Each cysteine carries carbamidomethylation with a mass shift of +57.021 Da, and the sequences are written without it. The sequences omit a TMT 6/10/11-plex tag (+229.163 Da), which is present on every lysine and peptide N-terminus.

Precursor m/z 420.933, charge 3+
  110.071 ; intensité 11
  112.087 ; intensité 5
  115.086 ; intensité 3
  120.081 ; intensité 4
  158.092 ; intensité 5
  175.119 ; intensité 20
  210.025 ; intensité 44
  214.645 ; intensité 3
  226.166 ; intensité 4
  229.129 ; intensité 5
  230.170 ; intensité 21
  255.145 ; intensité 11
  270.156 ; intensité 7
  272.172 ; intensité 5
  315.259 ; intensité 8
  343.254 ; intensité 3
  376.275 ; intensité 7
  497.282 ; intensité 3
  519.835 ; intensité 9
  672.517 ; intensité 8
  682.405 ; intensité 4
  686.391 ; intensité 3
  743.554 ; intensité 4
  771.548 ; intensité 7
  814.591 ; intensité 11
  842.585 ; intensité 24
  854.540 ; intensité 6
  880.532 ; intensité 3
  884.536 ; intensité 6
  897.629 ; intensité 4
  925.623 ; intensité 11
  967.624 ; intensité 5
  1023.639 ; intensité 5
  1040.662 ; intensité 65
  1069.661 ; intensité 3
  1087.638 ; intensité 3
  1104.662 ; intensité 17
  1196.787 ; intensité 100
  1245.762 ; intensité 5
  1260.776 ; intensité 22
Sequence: IKAAM[Oxidation]PR
Conf.: almost certain, 99%
Modifications: oxidation on M5; Elemental formula: C50[13C]8H103N13[15N]2O13S; Theoretical neutral mass: 1259.7790 Da; From protein: Fumarate hydratase, mitochondrial (FH, P07954); Residues: 262-268; Taxon: Homo sapiens; Neutral mass: 1259.777 Da; Residues whose order the peaks leave open: K2-A3
Peak annotations:
mz,ion
842.585,b4
230.170,cleaved tag
175.119,y1
814.591,a4
255.145,y2-NH3
925.623,b5-CH4SO
315.259,a1
672.517,a2
771.548,b3
854.540,y6-CH4SO
272.172,y2
158.092,y1-NH3
112.087,imm. R-NH3
743.554,a3
497.282,y5-CH4SO
343.254,b1

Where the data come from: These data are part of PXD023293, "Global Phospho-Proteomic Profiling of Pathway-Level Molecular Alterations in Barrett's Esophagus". Derived from Homo sapiens. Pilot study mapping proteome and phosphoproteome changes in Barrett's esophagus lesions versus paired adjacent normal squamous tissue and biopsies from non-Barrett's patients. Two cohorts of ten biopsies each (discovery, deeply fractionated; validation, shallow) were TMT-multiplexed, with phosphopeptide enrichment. Sample details: material: esophageal biopsy; multiplexed: Barrett's esophagus, paired adjacent normal and non-Barrett's control biopsies. The peptides come from proteins digested with trypsin. Instrument: Q Exactive HF-X. The software merged each recognised isotope cluster into one peak at charge 1.